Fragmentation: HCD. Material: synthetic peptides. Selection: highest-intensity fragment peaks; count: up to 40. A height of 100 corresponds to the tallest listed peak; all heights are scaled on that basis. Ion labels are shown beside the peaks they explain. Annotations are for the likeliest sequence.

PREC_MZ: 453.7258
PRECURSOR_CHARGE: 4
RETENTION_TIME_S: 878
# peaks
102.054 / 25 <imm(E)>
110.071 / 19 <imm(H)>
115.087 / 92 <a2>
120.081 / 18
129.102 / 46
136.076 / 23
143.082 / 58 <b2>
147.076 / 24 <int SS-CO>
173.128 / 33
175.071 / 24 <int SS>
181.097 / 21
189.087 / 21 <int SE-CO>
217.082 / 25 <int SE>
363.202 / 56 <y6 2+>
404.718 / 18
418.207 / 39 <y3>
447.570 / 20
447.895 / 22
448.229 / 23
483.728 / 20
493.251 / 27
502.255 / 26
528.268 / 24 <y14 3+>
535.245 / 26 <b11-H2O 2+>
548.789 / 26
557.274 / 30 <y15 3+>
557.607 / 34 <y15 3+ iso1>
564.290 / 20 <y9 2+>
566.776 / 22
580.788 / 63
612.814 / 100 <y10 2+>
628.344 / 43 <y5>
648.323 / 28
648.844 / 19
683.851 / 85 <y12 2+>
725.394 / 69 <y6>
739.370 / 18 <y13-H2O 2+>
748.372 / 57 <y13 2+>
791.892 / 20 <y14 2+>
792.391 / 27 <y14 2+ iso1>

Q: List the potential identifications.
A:
  AASSEAAPHHQPPLENR - 0.99

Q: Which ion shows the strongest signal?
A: Ion y10 2+ is the peak at m/z 612.814: the last 10 residues (PHHQPPLENR), charge 2+.

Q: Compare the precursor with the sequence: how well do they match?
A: theoretical_mz=453.7250; error=+1.7 ppm.

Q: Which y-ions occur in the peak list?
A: y3, y5, y6, y9, y10, y12, y13, y14 and y15.

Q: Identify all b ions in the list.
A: b2.